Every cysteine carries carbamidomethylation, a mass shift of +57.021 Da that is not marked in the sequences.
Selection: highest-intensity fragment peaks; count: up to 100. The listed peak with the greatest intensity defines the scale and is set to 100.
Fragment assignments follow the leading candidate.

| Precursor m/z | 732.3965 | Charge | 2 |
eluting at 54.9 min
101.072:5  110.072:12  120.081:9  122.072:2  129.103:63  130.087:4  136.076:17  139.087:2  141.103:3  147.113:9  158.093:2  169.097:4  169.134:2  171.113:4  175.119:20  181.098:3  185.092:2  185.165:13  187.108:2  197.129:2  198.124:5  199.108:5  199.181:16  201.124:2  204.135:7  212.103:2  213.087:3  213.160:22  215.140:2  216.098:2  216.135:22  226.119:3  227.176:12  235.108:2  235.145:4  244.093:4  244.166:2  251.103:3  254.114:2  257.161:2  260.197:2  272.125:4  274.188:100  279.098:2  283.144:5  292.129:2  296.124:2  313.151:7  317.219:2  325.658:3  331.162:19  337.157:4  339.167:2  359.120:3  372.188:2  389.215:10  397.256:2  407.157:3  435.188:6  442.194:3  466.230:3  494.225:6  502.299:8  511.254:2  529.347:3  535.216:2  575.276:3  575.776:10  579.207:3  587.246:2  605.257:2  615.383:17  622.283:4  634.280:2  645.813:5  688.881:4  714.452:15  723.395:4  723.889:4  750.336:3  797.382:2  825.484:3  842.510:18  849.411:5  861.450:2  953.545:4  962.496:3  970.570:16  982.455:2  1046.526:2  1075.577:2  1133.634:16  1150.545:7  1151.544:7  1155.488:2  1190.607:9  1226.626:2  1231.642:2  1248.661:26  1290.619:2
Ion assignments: immonium Q 101.07, immonium Y 136.08, y1-NH3 158.09, y1 175.12, int VL-CO 185.17, b2-H2O 198.12, b2-NH3 199.11, int LL-CO 199.18, int VL 213.16, b2 216.14, int LL 227.18, int DY-CO 251.10, y2-NH3 257.16, y2 274.19, int DY 279.10, int YQ 292.13, b3-H2O 313.15, b3 331.16, y3-NH3 372.19, y3 389.22, int DYQ 407.16, a4 466.23, b4 494.23, y4 502.30, int DYQQ 535.22, b5-NH3 605.26, y5 615.38, b5 622.28, y11++ 688.88, y6 714.45, precursor-H2O++ 723.40, precursor-NH3++ 723.89, b6 750.34, y7-NH3 825.48, y7 842.51, b7 849.41, y8-NH3 953.55, b8 962.50, y8 970.57, b9 1075.58, y9 1133.63, b10 1190.61, y10-NH3 1231.64, y10 1248.66
Candidate: SKDYQQVLLDVR
Match confidence: 99%
Next best: n/a
Chemical formula: C64H106N18O21; Share of listed intensity explained: 65%; Protein: TBC1 domain family member 20 (TBC1D20, Q96BZ9); Protein positions: 93-104; Precursor neutral mass: 1462.778 Da; Stretches of unproven order: none

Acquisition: Sample from Homo sapiens. Experimental condition: material: bladder tissue; method: LC-MS/MS, Q Exactive HF. Fragmentation: HCD.